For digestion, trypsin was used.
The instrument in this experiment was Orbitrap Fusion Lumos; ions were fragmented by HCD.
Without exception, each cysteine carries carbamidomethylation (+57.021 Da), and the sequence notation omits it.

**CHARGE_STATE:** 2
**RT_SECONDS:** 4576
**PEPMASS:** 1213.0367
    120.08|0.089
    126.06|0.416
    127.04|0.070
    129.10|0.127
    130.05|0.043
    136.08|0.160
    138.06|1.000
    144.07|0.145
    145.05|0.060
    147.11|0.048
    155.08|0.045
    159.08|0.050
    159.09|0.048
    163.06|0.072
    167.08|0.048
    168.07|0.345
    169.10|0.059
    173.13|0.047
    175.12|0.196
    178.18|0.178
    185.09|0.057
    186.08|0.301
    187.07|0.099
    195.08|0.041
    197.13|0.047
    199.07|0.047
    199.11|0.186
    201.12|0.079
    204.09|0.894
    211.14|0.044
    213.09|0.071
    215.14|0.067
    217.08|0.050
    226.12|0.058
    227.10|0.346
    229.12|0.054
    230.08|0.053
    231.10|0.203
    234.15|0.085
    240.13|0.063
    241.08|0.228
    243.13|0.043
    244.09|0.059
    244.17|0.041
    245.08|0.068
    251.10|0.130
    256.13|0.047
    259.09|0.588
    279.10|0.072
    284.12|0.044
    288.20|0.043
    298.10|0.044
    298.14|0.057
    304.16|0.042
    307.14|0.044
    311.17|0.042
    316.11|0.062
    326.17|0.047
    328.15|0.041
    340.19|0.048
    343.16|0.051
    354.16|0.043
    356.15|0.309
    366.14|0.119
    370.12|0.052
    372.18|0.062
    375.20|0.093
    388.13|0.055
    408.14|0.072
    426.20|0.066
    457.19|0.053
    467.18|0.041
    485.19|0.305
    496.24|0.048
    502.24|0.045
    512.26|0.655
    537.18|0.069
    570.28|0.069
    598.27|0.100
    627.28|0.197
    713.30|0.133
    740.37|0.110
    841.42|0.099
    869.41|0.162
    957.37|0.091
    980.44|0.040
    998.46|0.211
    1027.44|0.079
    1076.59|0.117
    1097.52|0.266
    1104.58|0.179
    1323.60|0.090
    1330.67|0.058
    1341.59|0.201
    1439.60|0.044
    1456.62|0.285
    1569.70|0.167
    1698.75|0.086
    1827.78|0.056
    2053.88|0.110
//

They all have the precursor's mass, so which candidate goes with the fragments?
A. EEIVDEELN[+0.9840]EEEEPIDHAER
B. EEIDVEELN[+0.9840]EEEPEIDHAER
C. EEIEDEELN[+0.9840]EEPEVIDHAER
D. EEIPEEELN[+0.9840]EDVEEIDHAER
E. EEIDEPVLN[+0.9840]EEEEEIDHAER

EEIPEEELN[+0.9840]EDVEEIDHAER (D). Number of matched b and y ions: 10 for A, 11 for B, 11 for C, 19 for D and 13 for E.

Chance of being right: 0.99
Interpreted peaks: 512.26 [y4+], 259.09 [b2+], 356.15 [internal PEE], 485.19 [internal PEEE], 1456.62 [y12+], 1097.52 [y9+], 241.08 [b2-H2O+], 998.46 [y8+], 231.10 [a2+], 1341.59 [y11+], 627.28 [y5+], 175.12 [y1+], 1569.70 [y13+], 869.41 [y7+], 713.30 [internal PEEELN[+0.9840]], 2053.88 [y17+], 740.37 [y6+], 598.27 [b5+], 375.20 [y3+], 1698.75 [y14+], 1027.44 [y17++], 570.28 [a5+], 372.18 [b3+], 1827.78 [y15+], 388.13 [internal EEE], 370.12 [internal EEE-H2O], 340.19 [internal EIP], 1439.60 [y12-NH3+], 354.16 [b3-H2O+], 304.16 [y2+], 980.44 [y8-H2O+]